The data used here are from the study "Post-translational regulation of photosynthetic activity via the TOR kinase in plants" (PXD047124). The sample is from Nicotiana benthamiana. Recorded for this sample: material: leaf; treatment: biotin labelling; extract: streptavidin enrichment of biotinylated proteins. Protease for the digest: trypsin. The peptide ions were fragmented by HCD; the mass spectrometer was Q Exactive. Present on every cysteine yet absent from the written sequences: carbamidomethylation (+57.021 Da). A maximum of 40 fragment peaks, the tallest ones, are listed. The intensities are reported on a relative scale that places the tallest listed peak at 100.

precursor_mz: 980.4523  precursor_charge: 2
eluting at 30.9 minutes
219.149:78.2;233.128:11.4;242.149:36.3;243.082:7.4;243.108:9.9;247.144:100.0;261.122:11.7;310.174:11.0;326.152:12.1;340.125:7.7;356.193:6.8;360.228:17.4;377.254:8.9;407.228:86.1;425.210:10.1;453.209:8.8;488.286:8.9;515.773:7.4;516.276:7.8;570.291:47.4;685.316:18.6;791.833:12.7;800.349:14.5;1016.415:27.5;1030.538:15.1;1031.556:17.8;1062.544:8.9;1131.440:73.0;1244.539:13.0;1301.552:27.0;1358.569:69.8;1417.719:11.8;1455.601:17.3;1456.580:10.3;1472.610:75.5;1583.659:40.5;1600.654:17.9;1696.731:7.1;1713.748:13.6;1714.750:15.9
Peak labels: y2 310.174 | y3 407.228 | y4 570.291 | y5 685.316 | y6 800.349 | y8 1016.415 | y9 1131.440 | y10 1244.539 | y11 1301.552 | y12 1358.569 | y13 1472.610 | y14 1600.654 | y15 1713.748 | b2 247.144 | b3 360.228 | b4 488.286 | y13-NH3 1455.601 | y14-NH3 1583.659 | y14-H2O(2+) 791.833 | y15-NH3 1696.731 | a2 219.149 | YP-CO internal 233.128 | IQ internal 242.149 | QN internal 243.108 | YP internal 261.122 | IQN internal 356.193 | y15 M+1 1714.750
Ranked matches:
1. FVIQNGGIDSEDDYPYK - 0.99
Mods: none; Elemental formula: C88H126N20O31; Protein: Actinidain (A0AAU7BBH7); Location: 218-234; Stretches of unproven order: F1-V2, S10-E11, Y16-K17